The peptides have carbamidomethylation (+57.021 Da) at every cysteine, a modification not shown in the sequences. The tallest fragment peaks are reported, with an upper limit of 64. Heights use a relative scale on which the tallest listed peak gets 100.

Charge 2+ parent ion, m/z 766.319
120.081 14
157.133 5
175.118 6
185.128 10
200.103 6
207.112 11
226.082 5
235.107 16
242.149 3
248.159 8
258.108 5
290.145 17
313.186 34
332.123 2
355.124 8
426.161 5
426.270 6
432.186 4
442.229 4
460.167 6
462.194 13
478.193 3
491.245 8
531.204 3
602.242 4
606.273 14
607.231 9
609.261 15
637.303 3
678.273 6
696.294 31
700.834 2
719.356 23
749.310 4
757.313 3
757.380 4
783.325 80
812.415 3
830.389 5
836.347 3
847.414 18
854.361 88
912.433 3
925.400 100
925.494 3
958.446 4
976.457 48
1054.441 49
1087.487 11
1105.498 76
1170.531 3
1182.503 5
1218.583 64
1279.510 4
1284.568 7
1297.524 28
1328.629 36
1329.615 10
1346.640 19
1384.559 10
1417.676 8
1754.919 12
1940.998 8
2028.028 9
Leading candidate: FSS(+27.99)QEAASSFGDDR
Match confidence: high
Modified residues: formylation on S3
Chemical formula: C63H90N18O27
Theoretical neutral mass: 1530.6223 Da
Explained intensity: 51%
Cleavages seen: 12 of 13
Source protein: Propionyl-CoA carboxylase alpha chain, mitochondrial (Pcca, Q91ZA3)
Protein positions: 240-253
Stretches of unproven order: G11-D12
Peak annotations: [(175.118, "y1"), (290.145, "y2"), (462.194, "y4"), (609.261, "y5"), (696.294, "y6"), (783.325, "y7"), (854.361, "y8"), (925.400, "y9"), (1054.441, "y10"), (1182.503, "y11"), (1297.524, "y12"), (1384.559, "y13"), (235.107, "b2"), (478.193, "b4"), (607.231, "b5"), (678.273, "b6"), (749.310, "b7"), (836.347, "b8"), (1279.510, "y12-H2O"), (332.123, "b3-H2O"), (207.112, "a2"), (757.313, "precursor-H2O++"), (258.108, "QE internal"), (460.167, "SS(+27.99)QE internal"), (120.081, "imm. F")]

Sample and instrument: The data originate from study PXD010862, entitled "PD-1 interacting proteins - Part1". Biological source: Mus musculus. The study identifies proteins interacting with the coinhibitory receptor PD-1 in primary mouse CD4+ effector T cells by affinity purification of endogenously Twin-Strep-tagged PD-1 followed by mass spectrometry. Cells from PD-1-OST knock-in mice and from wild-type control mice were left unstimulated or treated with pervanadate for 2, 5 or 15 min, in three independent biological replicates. Sample details: material: CD4+ effector T cells; extract: Strep-Tactin affinity purification of PD-1 complexes. The digest was prepared with trypsin. What were the spectra measured on? Orbitrap Fusion Lumos. Processing: isotope clusters collapsed and converted to charge 1; other peaks left as measured.